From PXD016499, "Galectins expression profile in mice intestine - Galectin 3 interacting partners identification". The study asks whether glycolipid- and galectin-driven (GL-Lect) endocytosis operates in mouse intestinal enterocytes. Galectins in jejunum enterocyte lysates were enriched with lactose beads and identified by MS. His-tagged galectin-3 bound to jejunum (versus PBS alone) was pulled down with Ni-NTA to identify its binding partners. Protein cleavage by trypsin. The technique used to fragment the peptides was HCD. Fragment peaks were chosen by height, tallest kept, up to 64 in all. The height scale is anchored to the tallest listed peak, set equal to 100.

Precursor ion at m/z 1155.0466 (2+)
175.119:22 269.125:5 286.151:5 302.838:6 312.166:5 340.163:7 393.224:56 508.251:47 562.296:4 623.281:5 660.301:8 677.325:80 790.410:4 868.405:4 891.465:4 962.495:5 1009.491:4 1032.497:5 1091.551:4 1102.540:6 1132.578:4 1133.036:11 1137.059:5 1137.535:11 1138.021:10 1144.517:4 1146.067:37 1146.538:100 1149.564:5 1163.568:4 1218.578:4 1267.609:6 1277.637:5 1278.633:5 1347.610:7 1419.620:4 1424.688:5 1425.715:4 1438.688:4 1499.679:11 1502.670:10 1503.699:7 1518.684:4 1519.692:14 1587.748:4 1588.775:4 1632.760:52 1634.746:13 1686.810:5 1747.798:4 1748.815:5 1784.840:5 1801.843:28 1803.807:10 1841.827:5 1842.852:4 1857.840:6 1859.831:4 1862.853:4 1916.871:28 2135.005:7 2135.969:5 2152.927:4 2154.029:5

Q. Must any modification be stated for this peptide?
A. Nope.

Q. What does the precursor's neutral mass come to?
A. 2308.079 Da, from (m/z − 1.00728) × 2.

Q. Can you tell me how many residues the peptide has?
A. The peptide has 19 residues.

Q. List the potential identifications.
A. REYLDLTASNNFYVDDFAR (0.99)

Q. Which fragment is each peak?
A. [(175.119, "y1"), (269.125, "b2-NH3"), (286.151, "b2"), (393.224, "y3"), (508.251, "y4"), (562.296, "b4"), (623.281, "y5"), (660.301, "b5-NH3"), (677.325, "b5"), (790.410, "b6"), (891.465, "b7"), (962.495, "b8"), (1032.497, "y8"), (1146.538, "y9"), (1163.568, "b10"), (1277.637, "b11"), (1278.633, "b11 13C"), (1347.610, "y11"), (1424.688, "b12"), (1502.670, "y13-NH3"), (1519.692, "y13"), (1587.748, "b13"), (1632.760, "y14"), (1686.810, "b14"), (1747.798, "y15"), (1748.815, "y15 13C"), (1784.840, "b15-NH3"), (1801.843, "b15"), (1842.852, "y16-H2O"), (1916.871, "b16"), (2135.005, "b18"), (2135.969, "y18-NH3")]

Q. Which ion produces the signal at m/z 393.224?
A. The peak at m/z 393.224 is the ion y3, which here means the last 3 residues (FAR), charge 1+.

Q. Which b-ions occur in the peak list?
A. b2, b4, b5, b6, b7, b8, b10, b11, b12, b13, b14, b15, b16 and b18.

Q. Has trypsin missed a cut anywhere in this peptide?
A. 1 left uncut: after R1.